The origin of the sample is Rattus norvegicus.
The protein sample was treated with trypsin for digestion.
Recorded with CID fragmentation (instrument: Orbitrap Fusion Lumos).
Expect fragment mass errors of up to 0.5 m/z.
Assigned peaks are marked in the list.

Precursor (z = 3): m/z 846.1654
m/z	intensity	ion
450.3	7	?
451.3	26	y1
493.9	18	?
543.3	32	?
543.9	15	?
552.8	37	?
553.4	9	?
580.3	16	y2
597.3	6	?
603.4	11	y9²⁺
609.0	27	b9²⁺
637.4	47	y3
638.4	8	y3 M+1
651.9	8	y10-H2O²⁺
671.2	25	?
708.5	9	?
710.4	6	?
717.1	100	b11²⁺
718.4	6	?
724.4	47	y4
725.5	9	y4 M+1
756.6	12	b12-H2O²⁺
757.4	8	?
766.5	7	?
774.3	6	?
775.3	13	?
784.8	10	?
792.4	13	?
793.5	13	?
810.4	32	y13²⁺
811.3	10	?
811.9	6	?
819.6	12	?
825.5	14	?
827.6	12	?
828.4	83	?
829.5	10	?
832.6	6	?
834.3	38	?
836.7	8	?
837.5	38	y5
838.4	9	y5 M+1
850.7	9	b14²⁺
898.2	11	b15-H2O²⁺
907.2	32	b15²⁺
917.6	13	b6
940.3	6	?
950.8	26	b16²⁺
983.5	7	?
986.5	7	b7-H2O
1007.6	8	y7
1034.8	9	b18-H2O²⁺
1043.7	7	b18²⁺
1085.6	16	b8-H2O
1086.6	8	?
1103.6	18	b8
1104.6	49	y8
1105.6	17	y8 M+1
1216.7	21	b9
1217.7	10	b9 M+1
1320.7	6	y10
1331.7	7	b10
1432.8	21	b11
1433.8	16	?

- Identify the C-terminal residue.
  Lysine, K.

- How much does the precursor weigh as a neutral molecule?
  2535.474 Da; that is (m/z − 1.00728) times 3.

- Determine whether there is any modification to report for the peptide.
  Yes, as follows: a TMTpro tag on the N-terminus and a TMTpro tag on K19.

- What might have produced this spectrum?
  [TMTpro]-AVLESISVIDTPGILSGEK[TMTpro]
Probability: 0.99

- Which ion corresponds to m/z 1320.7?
  It is y10 at m/z 1320.7: the last 10 residues (DTPGILSGEK), charge 1+.

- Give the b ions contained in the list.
  b6, b8, b9, b10, b11, b14, b15, b16 and b18.

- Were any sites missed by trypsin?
  No site was missed.

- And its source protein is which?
  EH domain-containing protein 3 (Ehd3, Q8R491), residues 144 to 162.